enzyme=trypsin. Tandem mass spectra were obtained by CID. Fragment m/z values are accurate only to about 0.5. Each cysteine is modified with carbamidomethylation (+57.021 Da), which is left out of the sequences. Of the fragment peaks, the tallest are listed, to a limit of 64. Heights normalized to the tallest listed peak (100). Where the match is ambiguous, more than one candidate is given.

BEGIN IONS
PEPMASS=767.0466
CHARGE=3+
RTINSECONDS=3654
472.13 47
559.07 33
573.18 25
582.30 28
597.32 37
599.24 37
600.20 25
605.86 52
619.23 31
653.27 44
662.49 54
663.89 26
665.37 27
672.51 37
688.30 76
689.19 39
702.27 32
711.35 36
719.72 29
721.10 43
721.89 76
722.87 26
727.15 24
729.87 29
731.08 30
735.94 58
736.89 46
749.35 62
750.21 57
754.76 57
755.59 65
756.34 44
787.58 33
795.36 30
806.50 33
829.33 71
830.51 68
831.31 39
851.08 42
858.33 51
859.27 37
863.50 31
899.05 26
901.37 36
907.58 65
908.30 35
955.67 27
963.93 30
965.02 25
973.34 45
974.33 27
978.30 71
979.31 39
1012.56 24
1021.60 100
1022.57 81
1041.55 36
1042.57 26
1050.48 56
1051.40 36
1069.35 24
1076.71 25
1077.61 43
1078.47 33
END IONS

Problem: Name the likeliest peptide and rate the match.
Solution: AKPAEYLQFDYDGLDQNLAK
Certainty: very strong, 99%

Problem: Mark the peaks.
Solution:
573.18: y5
582.30: b10²⁺
663.89: b11²⁺
688.30: y6
689.19: y6 M+1
806.50: b14²⁺
858.33: y8
901.37: b8
973.34: y9
974.33: y9 M+1
1041.55: b18²⁺
1050.48: y18²⁺